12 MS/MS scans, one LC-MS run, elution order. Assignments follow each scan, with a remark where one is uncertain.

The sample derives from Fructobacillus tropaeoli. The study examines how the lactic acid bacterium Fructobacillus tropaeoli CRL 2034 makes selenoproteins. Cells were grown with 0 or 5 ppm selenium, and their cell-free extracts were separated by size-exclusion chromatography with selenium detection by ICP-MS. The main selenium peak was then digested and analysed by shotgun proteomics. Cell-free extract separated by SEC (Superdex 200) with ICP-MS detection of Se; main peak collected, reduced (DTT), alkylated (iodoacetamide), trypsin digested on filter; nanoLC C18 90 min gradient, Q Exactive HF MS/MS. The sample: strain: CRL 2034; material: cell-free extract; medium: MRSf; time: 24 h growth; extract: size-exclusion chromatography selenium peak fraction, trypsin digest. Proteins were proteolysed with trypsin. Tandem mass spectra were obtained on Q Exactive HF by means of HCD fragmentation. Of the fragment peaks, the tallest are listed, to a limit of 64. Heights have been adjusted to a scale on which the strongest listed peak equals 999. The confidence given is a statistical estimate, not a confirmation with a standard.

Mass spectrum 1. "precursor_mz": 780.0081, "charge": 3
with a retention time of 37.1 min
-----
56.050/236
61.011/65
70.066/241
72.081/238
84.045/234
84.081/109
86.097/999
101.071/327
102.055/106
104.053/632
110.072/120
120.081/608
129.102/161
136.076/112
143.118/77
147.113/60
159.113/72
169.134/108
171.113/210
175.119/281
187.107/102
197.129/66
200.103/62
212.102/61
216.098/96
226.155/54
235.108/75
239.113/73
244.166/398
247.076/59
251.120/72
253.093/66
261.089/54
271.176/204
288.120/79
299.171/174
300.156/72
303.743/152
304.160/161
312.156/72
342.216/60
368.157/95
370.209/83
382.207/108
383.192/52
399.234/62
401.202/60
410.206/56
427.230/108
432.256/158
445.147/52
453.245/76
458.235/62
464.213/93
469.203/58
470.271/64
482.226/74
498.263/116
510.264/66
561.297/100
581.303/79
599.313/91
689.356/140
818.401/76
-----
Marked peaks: y(1) +R = 175.119 | y(2) +E = 304.160 | y(3) +K = 432.256 | y(4) +E = 561.297 | y(5) +Q = 689.356 | y(6) +E = 818.401 | b(2) +IG = 171.113 | b(3) +E = 300.156 | b(4) +T = 401.202 | b(4)-H2O = 383.192 | a(2) = 143.118 | int(SQ) = 216.098 | int(TH) = 239.113 | int(MD) = 247.076 | int(HD) = 253.093 | int(ME) = 261.089 | int(GET) = 288.120 | int(ETH) = 368.157 | Imm-E-H2O = 84.045 | Imm-K-NH3 = 84.081 | Imm-L/I = 86.097 | Imm-Q = 101.071 | Imm-E = 102.055 | Imm-M = 104.053 | Imm-H = 110.072 | Imm-F = 120.081
Peptide call: IGETHDGASQMDFMEQEKER
Match probability: 90%
Mods: none | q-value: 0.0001 | Neutral mass: 2337.002 Da

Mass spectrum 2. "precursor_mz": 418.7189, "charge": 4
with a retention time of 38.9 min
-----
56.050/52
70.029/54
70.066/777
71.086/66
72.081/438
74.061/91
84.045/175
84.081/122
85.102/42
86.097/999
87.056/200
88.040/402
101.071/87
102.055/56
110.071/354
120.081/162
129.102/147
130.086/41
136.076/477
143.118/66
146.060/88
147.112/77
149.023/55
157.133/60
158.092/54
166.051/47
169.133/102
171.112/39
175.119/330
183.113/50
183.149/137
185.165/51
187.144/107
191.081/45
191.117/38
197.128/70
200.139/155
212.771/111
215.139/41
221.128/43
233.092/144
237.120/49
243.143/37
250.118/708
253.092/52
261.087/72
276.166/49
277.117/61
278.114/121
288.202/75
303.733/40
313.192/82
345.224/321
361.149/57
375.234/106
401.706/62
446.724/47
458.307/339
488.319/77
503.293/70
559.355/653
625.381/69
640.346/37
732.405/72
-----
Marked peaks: y(1) +R = 175.119 | y(2) +I = 288.202 | y(3) +S = 375.234 | y(4) +Q = 503.293 | y(5) +H = 640.346 | y(7)++ +HD = 446.724 | y(1)-NH3 = 158.092 | y(4)-H2O++ = 243.143 | a(1) = 87.056 | Imm-P = 70.066 | Imm-V = 72.081 | Imm-Q-NH3 = 84.045 | Imm-L/I = 86.097 | Imm-D = 88.040 | Imm-Q = 101.071 | Imm-H = 110.071
Peptide call: NPVLDQLHDHQSIR
Match probability: 90%
Mods: none | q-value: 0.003 | Neutral mass: 1670.846 Da

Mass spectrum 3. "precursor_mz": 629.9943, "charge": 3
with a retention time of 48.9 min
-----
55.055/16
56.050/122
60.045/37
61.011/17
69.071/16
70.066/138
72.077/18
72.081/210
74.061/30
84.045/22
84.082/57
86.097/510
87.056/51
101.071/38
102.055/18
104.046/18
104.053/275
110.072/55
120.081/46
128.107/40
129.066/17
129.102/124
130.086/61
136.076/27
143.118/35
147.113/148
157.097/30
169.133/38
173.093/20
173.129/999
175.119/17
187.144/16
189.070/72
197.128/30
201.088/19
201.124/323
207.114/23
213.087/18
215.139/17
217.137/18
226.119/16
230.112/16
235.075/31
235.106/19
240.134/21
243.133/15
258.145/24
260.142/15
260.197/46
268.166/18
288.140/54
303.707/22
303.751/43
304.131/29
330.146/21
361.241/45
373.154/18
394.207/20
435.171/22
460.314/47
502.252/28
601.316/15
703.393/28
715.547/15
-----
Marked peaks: y(1) +K = 147.113 | y(1)++ = 74.061 | y(2) +I = 260.197 | y(3) +T = 361.241 | y(4) +V = 460.314 | y(7) +GAD = 703.393 | b(2) +SI = 201.124 | y(1)-H2O = 129.102 | y(1)-NH3 = 130.086 | a(1) = 60.045 | a(2) = 173.129 | int(GA-CO) = 101.071 | int(GA) = 129.066 | int(GV) = 157.097 | int(TI-CO) = 187.144 | int(MG) = 189.070 | int(TI-H2O) = 197.128 | int(TI) = 215.139 | int(M[+15.9949]S) = 235.075 | int(SLG-H2O) = 240.134 | int(SLG) = 258.145 | int(MGV) = 288.140 | int(GVM[+15.9949]) = 304.131 | int(MGVM[+15.9949]) = 435.171 | Imm-V = 72.081 | Imm-K-NH3 = 84.082 | Imm-L/I = 86.097 | Imm-M = 104.053 | Imm-H = 110.072
Peptide call: SIMGVM[+15.9949]SLGVGHGADVTIK
Match probability: 45%
Close rivals: SIM[+15.9949]GVMSLGVGHGADVTIK (prob. 45%)
Neutral mass: 1886.961 Da

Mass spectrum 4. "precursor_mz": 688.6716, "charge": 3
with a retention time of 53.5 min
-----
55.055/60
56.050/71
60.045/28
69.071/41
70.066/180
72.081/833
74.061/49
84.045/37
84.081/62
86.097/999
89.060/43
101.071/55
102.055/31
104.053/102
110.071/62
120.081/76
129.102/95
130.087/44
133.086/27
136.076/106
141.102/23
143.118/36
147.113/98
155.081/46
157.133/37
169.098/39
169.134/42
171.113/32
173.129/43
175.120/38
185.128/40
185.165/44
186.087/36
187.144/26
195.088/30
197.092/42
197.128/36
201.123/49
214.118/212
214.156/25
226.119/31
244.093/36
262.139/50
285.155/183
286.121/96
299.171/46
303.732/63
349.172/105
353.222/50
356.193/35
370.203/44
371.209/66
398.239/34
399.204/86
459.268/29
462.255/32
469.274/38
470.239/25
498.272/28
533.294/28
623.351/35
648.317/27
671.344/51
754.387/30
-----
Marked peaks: y(1) +K = 147.113 | y(1)++ = 74.061 | y(2) +D = 262.139 | y(3) +S = 349.172 | y(4) +L = 462.255 | y(5) +A = 533.294 | y(6) +D = 648.317 | b(2) +VN = 214.118 | b(3) +A = 285.155 | b(4) +I = 398.239 | b(5) +A = 469.274 | b(7) +PG = 623.351 | b(8) +M = 754.387 | y(1)-H2O = 129.102 | y(1)-NH3 = 130.087 | b(2)-NH3 = 197.092 | int(AP-CO) = 141.102 | int(PG) = 155.081 | int(AI-CO) = 157.133 | int(AP) = 169.098 | int(LS-CO) = 173.129 | int(AI) = 185.128 | int(NA) = 186.087 | int(LS) = 201.123 | int(APG) = 226.119 | int(PGM) = 286.121 | int(NAI) = 299.171 | int(PGMI) = 399.204 | int(PGMIV) = 498.272 | Imm-S = 60.045 | Imm-P = 70.066 | Imm-V = 72.081 | Imm-K-NH3 = 84.081 | Imm-L/I = 86.097 | Imm-M = 104.053
Peptide call: VNAIAPGMIVSDM[+15.9949]TDALSDK
Match probability: 90%
Close rivals: VNAIAPGM[+15.9949]IVSDMTDALSDK (prob. 10%)
Mods: oxidation on M13 | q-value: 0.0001 | Neutral mass: 2062.993 Da

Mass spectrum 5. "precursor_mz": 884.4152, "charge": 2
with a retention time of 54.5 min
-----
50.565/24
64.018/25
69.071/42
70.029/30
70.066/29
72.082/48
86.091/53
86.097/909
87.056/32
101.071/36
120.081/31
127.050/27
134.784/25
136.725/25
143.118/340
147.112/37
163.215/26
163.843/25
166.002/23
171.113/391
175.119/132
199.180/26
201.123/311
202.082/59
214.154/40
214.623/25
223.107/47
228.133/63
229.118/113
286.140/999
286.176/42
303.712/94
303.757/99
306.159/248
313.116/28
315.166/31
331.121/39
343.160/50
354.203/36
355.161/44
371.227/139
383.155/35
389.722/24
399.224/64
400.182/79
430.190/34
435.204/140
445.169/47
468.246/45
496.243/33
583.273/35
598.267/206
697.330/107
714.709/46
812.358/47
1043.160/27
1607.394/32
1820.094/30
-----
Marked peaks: y(1) +R = 175.119 | y(2) +M = 306.159 | y(3) +E = 435.204 | y(4) +Y = 598.267 | y(5) +V = 697.330 | y(6) +D = 812.358 | b(2) +GL = 171.113 | b(3) +D = 286.140 | b(4) +I = 399.224 | b(5)-NH3 = 496.243 | b(6)-NH3 = 583.273 | a(2) = 143.118 | a(4) = 371.227 | int(LD-CO) = 201.123 | int(NS) = 202.082 | int(IN) = 228.133 | int(LD) = 229.118 | int(INS) = 315.166 | int(DIN) = 343.160 | int(DINS) = 430.190 | int(NSQD) = 445.169 | Imm-V = 72.082 | Imm-L/I = 86.097 | Imm-N = 87.056 | Imm-Q = 101.071
Peptide call: GLDINSQDIDVYEMR
Match probability: 99%
Mods: none | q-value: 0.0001 | Neutral mass: 1766.816 Da

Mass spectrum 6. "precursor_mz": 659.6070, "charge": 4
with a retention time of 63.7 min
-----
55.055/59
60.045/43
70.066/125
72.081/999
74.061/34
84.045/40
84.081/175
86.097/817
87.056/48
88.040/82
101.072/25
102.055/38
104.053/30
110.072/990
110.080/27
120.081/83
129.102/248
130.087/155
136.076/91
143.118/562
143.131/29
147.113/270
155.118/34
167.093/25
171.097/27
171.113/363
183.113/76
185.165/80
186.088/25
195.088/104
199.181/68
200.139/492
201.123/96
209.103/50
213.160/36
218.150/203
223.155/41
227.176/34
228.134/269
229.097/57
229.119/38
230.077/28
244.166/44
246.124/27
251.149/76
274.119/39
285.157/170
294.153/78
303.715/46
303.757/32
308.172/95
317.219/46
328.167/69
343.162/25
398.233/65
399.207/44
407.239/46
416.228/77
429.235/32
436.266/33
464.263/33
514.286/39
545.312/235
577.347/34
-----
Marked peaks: y(1) +K = 147.113 | y(1)++ = 74.061 | y(2) +A = 218.150 | y(3) +V = 317.219 | y(5) +PM = 545.312 | y(7)++ +HL = 398.233 | b(2) +AV = 171.113 | b(5) +VGH = 464.263 | b(6) +L = 577.347 | b(10)++ = 514.286 | y(1)-H2O = 129.102 | y(1)-NH3 = 130.087 | y(2)-H2O = 200.139 | y(2)-NH3 = 201.123 | a(2) = 143.118 | a(5) = 436.266 | int(GH-CO) = 167.093 | int(VL-CO) = 185.165 | int(GH) = 195.088 | int(LI-CO) = 199.181 | int(AH) = 209.103 | int(VL) = 213.160 | int(HL-CO) = 223.155 | int(LI) = 227.176 | int(LD) = 229.119 | int(DN) = 230.077 | int(HL) = 251.149 | int(GHL) = 308.172 | int(PMV) = 328.167 | int(LDN) = 343.162 | int(PMVA) = 399.207 | int(VGHL) = 407.239 | Imm-S = 60.045 | Imm-P = 70.066 | Imm-V = 72.081 | Imm-E-H2O = 84.045 | Imm-K-NH3 = 84.081 | Imm-L/I = 86.097 | Imm-N = 87.056 | Imm-D = 88.040 | Imm-E = 102.055 | Imm-M = 104.053 | Imm-H = 110.072
Peptide call: AVVGHLIEAHVLDNVDSAHLPMVAK
Match probability: 90%
Mods: none | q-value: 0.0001 | Neutral mass: 2634.399 Da

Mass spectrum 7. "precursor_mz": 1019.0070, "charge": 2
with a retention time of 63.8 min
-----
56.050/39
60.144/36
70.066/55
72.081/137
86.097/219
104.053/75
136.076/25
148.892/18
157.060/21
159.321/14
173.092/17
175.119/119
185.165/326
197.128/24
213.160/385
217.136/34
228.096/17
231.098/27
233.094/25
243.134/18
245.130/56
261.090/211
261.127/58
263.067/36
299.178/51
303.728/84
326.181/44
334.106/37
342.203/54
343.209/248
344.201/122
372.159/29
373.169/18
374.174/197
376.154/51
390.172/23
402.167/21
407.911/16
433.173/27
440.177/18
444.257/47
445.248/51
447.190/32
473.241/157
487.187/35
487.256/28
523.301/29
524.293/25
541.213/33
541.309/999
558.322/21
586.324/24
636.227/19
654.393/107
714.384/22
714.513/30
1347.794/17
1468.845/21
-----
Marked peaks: y(1) +R = 175.119 | y(3) +PA = 343.209 | y(4) +T = 444.257 | y(5) +P = 541.309 | y(6) +I = 654.393 | b(2) +VI = 213.160 | b(3) +M = 344.201 | b(4) +E = 473.241 | b(5) +L = 586.324 | y(3)-NH3 = 326.181 | y(5)-H2O = 523.301 | a(2) = 185.165 | a(4) = 445.248 | int(IM-CO) = 217.136 | int(ME-CO) = 233.094 | int(EL) = 243.134 | int(IM) = 245.130 | int(ME) = 261.090 | int(LM[+15.9949]) = 261.127 | int(M[+15.9949]D) = 263.067 | int(M[+15.9949]DA) = 334.106 | int(ELM[+15.9949]-H2O) = 372.159 | int(AVDS) = 373.169 | int(IME) = 374.174 | int(LM[+15.9949]D) = 376.154 | int(ELM[+15.9949]) = 390.172 | int(M[+15.9949]DAV) = 433.173 | int(LM[+15.9949]DA) = 447.190 | int(IMEL) = 487.256 | Imm-P = 70.066 | Imm-V = 72.081 | Imm-L/I = 86.097 | Imm-M = 104.053 | Imm-Y = 136.076
Peptide call: VIMELM[+15.9949]DAVDSYIPTPAR
Match probability: 99%
Mods: oxidation on M6 | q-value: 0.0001 | Neutral mass: 2035.999 Da

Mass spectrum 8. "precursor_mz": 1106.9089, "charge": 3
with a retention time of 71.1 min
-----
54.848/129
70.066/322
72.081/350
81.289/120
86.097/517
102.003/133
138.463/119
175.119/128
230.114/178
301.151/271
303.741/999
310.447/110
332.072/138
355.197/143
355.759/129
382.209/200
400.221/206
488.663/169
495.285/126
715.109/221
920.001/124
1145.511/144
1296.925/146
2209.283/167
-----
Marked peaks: y(1) +R = 175.119 | b(3) +TAG = 230.114 | b(4) +A = 301.151 | b(5) +V = 400.221 | b(5)-H2O = 382.209 | b(6)-H2O = 495.285 | Imm-P = 70.066 | Imm-V = 72.081 | Imm-L/I = 86.097
Peptide call: TAGAVILEPIMAVDIVVPEENLGDVM[+15.9949]GHVSAR
Match probability: 40%
Close rivals: TAGAVILEPIM[+15.9949]AVDIVVPEENLGDVMGHVSAR (prob. 20%)
Neutral mass: 3317.705 Da

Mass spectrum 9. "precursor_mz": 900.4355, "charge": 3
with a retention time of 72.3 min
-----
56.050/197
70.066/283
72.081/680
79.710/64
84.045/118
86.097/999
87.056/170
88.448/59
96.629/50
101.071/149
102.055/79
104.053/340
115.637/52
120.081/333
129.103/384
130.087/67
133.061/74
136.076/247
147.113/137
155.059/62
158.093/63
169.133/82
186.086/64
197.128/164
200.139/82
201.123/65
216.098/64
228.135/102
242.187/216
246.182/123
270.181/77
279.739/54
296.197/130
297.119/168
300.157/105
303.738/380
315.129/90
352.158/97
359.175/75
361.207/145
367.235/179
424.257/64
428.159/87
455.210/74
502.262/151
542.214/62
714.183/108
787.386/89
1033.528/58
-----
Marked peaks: y(1) +K = 147.113 | y(2) +V = 246.182 | y(3) +D = 361.207 | y(7) = 787.386 | b(3) +EAN = 315.129 | y(1)-H2O = 129.103 | y(1)-NH3 = 130.087 | b(3)-H2O = 297.119 | b(4)-H2O = 428.159 | a(1) = 102.055 | int(AN-CO) = 158.093 | int(PV-CO) = 169.133 | int(AN) = 186.086 | int(PV) = 197.128 | int(LN-CO) = 200.139 | int(TN) = 216.098 | int(LN) = 228.135 | int(VVA) = 270.181 | int(PVV) = 296.197 | int(NML) = 359.175 | int(PVVA) = 367.235 | int(NIPV) = 424.257 | int(PDDVD) = 542.214 | Imm-P = 70.066 | Imm-V = 72.081 | Imm-E-H2O = 84.045 | Imm-L/I = 86.097 | Imm-N = 87.056 | Imm-M = 104.053
Peptide call: EANMLNIPVVAMIDTNADPDDVDVK
Match probability: 60%
Neutral mass: 2698.285 Da

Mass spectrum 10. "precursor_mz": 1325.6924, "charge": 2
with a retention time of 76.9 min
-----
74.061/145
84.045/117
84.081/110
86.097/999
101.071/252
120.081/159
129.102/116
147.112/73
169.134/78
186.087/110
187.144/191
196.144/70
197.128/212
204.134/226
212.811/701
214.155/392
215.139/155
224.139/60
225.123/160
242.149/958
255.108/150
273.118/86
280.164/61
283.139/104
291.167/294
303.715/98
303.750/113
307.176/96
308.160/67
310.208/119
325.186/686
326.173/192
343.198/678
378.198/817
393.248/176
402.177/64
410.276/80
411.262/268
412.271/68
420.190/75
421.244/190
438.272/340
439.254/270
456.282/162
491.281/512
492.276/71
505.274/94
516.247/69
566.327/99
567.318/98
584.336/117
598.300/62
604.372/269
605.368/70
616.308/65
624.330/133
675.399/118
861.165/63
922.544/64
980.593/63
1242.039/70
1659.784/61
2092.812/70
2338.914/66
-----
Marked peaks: y(1) +K = 147.112 | y(2) +G = 204.134 | y(3) +S = 291.167 | y(4) +S = 378.198 | y(5) +L = 491.281 | y(6) +L = 604.372 | y(7) +A = 675.399 | b(2) +QL = 242.149 | b(3) +T = 343.198 | b(4) +I = 456.282 | b(5) +Q = 584.336 | y(1)-H2O = 129.102 | b(2)-H2O = 224.139 | b(2)-NH3 = 225.123 | b(3)-H2O = 325.186 | b(3)-NH3 = 326.173 | b(4)-H2O = 438.272 | b(4)-NH3 = 439.254 | b(5)-H2O = 566.327 | b(5)-NH3 = 567.318 | b(6)-NH3 = 624.330 | a(1) = 101.071 | a(2) = 214.155 | int(QG) = 186.087 | int(LT-CO) = 187.144 | int(LT-H2O) = 197.128 | int(LT) = 215.139 | int(QGS-H2O) = 255.108 | int(QGS) = 273.118 | int(PNA) = 283.139 | int(QGSF) = 420.190 | Imm-T = 74.061 | Imm-E-H2O = 84.045 | Imm-K-NH3 = 84.081 | Imm-L/I = 86.097 | Imm-F = 120.081
Peptide call: QLTIQGSFINPNAFEDSLALLSSGK
Match probability: 90%
Mods: none | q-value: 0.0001 | Neutral mass: 2649.370 Da

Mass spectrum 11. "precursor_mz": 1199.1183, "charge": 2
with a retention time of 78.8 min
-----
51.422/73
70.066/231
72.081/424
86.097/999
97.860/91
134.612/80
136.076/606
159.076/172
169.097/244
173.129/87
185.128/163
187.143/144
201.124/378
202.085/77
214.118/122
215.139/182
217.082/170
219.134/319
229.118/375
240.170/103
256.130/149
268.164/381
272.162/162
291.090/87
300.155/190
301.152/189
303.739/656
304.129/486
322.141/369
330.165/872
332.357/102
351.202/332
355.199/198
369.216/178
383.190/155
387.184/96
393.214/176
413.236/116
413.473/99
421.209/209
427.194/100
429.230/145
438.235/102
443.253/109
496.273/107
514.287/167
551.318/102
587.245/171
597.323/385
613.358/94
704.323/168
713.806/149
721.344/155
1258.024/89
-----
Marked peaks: y(2) +SL = 219.134 | b(2) +GT = 159.076 | b(3) +Y = 322.141 | b(4) +V = 421.209 | y(2)-H2O = 201.124 | y(3)-H2O = 272.162 | y(6)-H2O = 613.358 | b(3)-H2O = 304.129 | b(7)-NH3 = 704.323 | a(4) = 393.214 | int(SPA) = 256.130 | int(PAV) = 268.164 | int(DLA) = 300.155 | int(VSN) = 301.152 | int(TLD) = 330.165 | int(SPAV) = 355.199 | int(PAVT) = 369.216 | int(TLDL) = 443.253 | int(PAVTLD) = 597.323 | Imm-P = 70.066 | Imm-V = 72.081 | Imm-L/I = 86.097 | Imm-Y = 136.076
Peptide call: GTYVSNVALSSTMSPAVTLDLASL
Match probability: 60%
Neutral mass: 2396.222 Da

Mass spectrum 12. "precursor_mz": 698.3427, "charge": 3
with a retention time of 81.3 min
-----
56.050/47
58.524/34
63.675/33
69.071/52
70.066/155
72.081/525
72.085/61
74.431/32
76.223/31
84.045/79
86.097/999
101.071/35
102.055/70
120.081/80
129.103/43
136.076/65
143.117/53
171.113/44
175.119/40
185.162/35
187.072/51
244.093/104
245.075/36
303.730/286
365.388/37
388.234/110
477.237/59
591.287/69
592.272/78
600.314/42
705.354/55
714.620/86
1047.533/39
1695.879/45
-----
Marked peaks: y(1) +R = 175.119 | y(5) = 477.237 | b(2) +DA = 187.072 | b(3) +G = 244.093 | b(6) +LSF = 591.287 | int(GL-CO) = 143.117 | int(GL) = 171.113 | int(DE) = 245.075 | Imm-V = 72.081 | Imm-E-H2O = 84.045 | Imm-L/I = 86.097 | Imm-E = 102.055 | Imm-F = 120.081
Peptide call: DAGLSFNDIDEVILNGGSTR
Match probability: 90%
Mods: none | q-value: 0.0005 | Neutral mass: 2092.006 Da